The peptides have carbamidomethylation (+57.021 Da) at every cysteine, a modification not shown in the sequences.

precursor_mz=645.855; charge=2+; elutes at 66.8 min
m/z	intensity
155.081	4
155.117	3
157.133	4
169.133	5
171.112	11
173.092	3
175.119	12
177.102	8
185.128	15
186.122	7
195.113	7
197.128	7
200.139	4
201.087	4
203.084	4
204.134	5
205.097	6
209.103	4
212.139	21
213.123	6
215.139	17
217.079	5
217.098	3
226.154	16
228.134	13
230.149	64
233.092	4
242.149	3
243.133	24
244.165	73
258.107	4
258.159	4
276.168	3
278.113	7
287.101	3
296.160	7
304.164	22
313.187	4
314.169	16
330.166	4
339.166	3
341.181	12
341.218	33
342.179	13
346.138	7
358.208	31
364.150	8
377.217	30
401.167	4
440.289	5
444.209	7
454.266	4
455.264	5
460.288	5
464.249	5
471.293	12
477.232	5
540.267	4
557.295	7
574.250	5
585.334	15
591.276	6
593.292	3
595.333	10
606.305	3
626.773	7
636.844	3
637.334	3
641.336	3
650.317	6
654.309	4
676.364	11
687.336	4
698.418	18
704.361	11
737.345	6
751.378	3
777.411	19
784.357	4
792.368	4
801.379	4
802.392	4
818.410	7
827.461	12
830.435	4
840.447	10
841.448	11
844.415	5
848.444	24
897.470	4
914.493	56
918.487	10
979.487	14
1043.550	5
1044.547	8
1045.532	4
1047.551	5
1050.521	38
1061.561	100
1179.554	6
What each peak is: 244.17 [y2 +PK], 358.21 [y3 +N], 471.29 [y4 +L], 585.33 [y5 +N], 698.42 [y6 +L], 827.46 [y7 +E], 914.49 [y8 +S], 1061.56 [y9 +F], 595.33 [y10++ +K], 230.15 [b2 +TK], 377.22 [b3 +F], 464.25 [b4 +S], 593.29 [b5 +E], 1047.55 [b9], 226.15 [y2-H2O], 341.18 [y3-NH3], 454.27 [y4-NH3], 897.47 [y8-NH3], 1043.55 [y9-H2O], 212.14 [b2-H2O], 213.12 [b2-NH3], 636.84 [precursor-H2O++], 200.14 [int. LN-CO], 217.08 [int. SE], 228.13 [int. LN], 330.17 [int. SEL], 341.22 [int. LNL], 342.18 [int. NLN], 346.14 [int. FSE-H2O], 364.15 [int. FSE], 444.21 [int. SELN], 477.23 [int. FSEL]
Matches:
* TKFSELNLNPK 0.99
Mods: none
Cleavages seen: 9 of 10
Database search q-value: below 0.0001
Observed mass: 1289.695 Da
Looks chimeric with: IEAMATSEALTR (2+), giving 175.12 [y1], 243.13 [b2], 276.17 [y2], 314.17 [b3], 460.29 [y4], 676.36 [y6], 777.41 [y7], 848.44 [y8], 979.49 [y9], 1050.52 [y10]

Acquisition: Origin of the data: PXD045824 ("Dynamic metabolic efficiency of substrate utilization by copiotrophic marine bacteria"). Organisms in this study: Alteromonas macleodii and Ruegeria pomeroyi DSS-3. Recorded for this sample: strain: DSS-3; material: cells; medium: acetate. Cleaved with trypsin. Instrument of acquisition: Orbitrap Fusion.